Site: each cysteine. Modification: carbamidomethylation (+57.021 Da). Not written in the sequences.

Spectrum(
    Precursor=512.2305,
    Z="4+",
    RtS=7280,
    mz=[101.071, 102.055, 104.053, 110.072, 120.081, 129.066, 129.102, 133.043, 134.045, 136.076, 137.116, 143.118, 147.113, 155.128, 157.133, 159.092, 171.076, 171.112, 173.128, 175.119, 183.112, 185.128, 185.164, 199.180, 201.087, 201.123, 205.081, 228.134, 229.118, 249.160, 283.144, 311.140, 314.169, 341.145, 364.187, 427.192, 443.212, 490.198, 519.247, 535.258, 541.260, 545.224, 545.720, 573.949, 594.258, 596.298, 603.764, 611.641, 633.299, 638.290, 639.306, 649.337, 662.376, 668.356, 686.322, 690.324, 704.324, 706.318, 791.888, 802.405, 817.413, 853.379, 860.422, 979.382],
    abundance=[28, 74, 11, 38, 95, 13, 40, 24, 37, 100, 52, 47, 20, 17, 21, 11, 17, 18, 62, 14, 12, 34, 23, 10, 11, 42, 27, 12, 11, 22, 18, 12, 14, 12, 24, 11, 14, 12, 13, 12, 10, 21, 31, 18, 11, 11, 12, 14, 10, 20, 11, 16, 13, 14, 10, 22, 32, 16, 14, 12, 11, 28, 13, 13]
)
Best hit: TVYFAEEVQCEGN(deam)SFHK
Chance of being right: 90%
Mods: deamidation on N13
Precursor mass error: +4.5 ppm
Backbone bonds with an ion: 7 of 16
Measured neutral mass: 2044.893 Da
Stretches of unproven order: T1-V2, F4-E7, V8-Q9, C10-E11, N13-H16
Assignments: 136.076 -> imm(Y) | 120.081 -> imm(F) | 102.055 -> imm(E) | 173.128 -> a2 | 201.123 -> b2 | 129.102 -> y1-H2O | 110.072 -> imm(H) | 545.720 -> y9-NH3^2 | 101.071 -> imm(Q) | 133.043 -> imm(C(cam)) | 364.187 -> b3 | 690.324 -> y6 | 545.224 -> y9-H2O^2 | 147.113 -> y1 | 183.112 -> b2-H2O | 603.764 -> y10^2 | 490.198 -> y8^2 | 633.299 -> y5

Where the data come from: Sample species: Homo sapiens. Sample conditions: material: prostate tissue (FFPE radical prostatectomy); extract: whole cell protein extract, SAX fractionated; method: Super-SILAC spike-in reference, Q Exactive. Protease: trypsin. The data were collected using HCD fragmentation.